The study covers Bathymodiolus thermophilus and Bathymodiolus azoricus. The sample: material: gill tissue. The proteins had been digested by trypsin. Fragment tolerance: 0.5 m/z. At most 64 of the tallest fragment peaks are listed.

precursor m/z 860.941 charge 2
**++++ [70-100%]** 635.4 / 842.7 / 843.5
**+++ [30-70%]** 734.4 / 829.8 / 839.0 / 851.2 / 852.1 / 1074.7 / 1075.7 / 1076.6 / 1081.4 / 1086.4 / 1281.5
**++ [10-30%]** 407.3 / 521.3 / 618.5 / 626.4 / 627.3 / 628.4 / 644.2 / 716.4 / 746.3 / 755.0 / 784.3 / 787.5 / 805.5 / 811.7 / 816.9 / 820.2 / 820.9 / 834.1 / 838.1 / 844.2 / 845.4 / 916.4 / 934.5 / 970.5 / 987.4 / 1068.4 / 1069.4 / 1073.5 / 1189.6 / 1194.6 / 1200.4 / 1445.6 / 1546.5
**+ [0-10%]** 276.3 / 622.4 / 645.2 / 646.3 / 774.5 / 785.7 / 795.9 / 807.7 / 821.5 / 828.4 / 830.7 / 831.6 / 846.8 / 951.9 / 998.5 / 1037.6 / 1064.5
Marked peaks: y2 at 276.3 | y3 at 407.3 | y4 at 521.3 | y5 at 635.4 | y6 at 734.4 | y7 at 805.5 | y8 at 934.5 | y9 at 1081.4 | y10 at 1194.6 | y11 at 1281.5 | y13^2+ at 755.0 | y14^2+ at 811.7 | b7 at 787.5 | b9 at 987.4 | b10 at 1086.4 | b13 at 1445.6 | y6-H2O at 716.4 | y9-NH3 at 1064.5 | b6-H2O at 622.4 | b9-NH3 at 970.5 | b8 or y8-H2O at 916.4 | precursor-H2O^2+ at 852.1
Best hit: VLNLSIM[Oxidation]EAVNNMTR (99%)
Chemical formula: C71H125N21O24S2
Theoretical neutral mass: 1719.8648 Da
Bonds covered: 12 of 14
Precursor neutral mass: 1719.867 Da
Residues the ladder does not order: N3-L4, T14-R15